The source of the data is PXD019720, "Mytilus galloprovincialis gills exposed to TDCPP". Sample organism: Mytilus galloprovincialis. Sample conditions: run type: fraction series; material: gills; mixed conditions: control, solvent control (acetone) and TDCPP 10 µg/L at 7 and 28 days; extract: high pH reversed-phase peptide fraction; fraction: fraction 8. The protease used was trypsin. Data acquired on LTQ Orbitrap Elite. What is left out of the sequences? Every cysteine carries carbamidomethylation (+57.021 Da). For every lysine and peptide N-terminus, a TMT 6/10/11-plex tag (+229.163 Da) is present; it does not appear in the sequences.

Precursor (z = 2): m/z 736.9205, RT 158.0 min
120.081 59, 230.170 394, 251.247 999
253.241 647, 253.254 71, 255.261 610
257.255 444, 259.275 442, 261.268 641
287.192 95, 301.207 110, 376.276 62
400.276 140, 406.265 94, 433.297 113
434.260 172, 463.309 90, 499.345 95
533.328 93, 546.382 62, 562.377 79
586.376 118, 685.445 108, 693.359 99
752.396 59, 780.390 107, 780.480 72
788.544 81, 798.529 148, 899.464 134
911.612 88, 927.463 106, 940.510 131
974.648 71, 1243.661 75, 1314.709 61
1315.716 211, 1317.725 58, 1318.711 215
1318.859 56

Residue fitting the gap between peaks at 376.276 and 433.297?
The distance between the peaks is 57.021, which fits the residue mass of glycine (G), 57.021.

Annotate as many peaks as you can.
y1 +K (376.28), y2 +G (433.30), y3 +L (546.38), y5 +SF (780.48), y6 +C (940.51), b1 +G (287.19), b2 +F (434.26), b3 +V (533.33), b4 +C (693.36), b5 +S (780.39), b6 +F (927.46), a2 (406.27), a5 (752.40), a6 (899.46), immonium F (120.08), tag ion (230.17)

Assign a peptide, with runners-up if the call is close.
1. GFVCSFLGK 0.99

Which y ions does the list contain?
y1, y2, y3, y5 and y6.